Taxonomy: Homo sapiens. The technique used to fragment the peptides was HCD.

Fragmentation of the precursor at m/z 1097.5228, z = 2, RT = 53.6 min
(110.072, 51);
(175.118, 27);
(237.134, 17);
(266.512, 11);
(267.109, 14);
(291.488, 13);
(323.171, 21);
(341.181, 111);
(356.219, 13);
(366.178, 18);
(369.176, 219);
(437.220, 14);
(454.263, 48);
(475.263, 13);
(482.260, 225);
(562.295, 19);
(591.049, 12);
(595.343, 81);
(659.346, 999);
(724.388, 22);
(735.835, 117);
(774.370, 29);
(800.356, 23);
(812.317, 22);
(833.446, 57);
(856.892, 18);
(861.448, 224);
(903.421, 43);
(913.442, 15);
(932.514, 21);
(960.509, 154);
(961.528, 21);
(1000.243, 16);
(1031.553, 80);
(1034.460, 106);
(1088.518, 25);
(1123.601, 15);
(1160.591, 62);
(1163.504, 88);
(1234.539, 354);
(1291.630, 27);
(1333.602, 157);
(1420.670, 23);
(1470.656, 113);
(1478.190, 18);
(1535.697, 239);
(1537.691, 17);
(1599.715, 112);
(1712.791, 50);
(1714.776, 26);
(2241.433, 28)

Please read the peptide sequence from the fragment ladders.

Converting the precursor at m/z 1097.5228 (2+) to neutral mass gives 2193.031 Da.

In the y series, reading runs from the C-terminus and begins at water plus a proton (19.018):
y1 175.118: +156.100 = R
y? 475.263: +300.145 = residues not identified by this step
y? 562.295: +87.032 = S
y? 659.346: +97.051 = P
y? 774.370: +115.024 = D
y? 903.421: +129.051 = E
y? 1034.460: +131.039 = M
y? 1163.504: +129.044 = E
y? 1234.539: +71.035 = A
y? 1333.602: +99.063 = V
y? 1470.656: +137.054 = H
y? 1599.715: +129.059 = E
y? 1712.791: +113.076 = L/I
Delta (MH+ - last y): 481.25 = residues not identified by this step

b-ion ladder, read starting at the N-terminus, from a single proton (1.007):
b? 369.176: +368.169 = residues not identified by this step
b? 482.260: +113.084 = L/I
b? 595.343: +113.083 = L/I
b? 724.388: +129.045 = E
b? 861.448: +137.060 = H
b? 960.509: +99.061 = V
b? 1031.553: +71.044 = A
b? 1160.591: +129.038 = E
b? 1291.630: +131.039 = M
b? 1420.670: +129.040 = E
b? 1535.697: +115.027 = D

Combined: [368.169 Da]LLEHVAEMEDPS[300.145 Da]R. These steps give only the mass of each gap. L stands for leucine or isoleucine, which have the same mass.

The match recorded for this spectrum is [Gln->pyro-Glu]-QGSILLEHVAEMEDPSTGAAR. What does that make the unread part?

[Gln->pyro-Glu]-QGSI accounts for the 368.169 gap (calc. 368.170).
TGAA accounts for the 300.145 gap (calc. 300.143).
Calculated mass 2193.037 Da; observed 2193.031 Da.

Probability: 0.99
Interpreted peaks: 110.072 Imm-H | 175.118 y1 | 237.134 HV internal | 267.109 EH internal | 341.181 a4 | 356.219 LLE internal | 366.178 EHV internal | 369.176 b4 | 454.263 a5 | 475.263 y5 | 482.260 b5 | 562.295 y6 | 595.343 b6 | 659.346 y7 | 724.388 b7 | 735.835 y14(2+) | 774.370 y8 | 800.356 y15(2+) | 833.446 a8 | 856.892 y16(2+) | 861.448 b8 | 903.421 y9 | 913.442 y17(2+) | 932.514 a9 | 960.509 b9 | 1031.553 b10 | 1034.460 y10 | 1088.518 parent-H2O(2+) | 1160.591 b11 | 1163.504 y11 | 1234.539 y12 | 1291.630 b12 | 1333.602 y13 | 1420.670 b13 | 1470.656 y14 | 1535.697 b14 | 1599.715 y15 | 1712.791 y16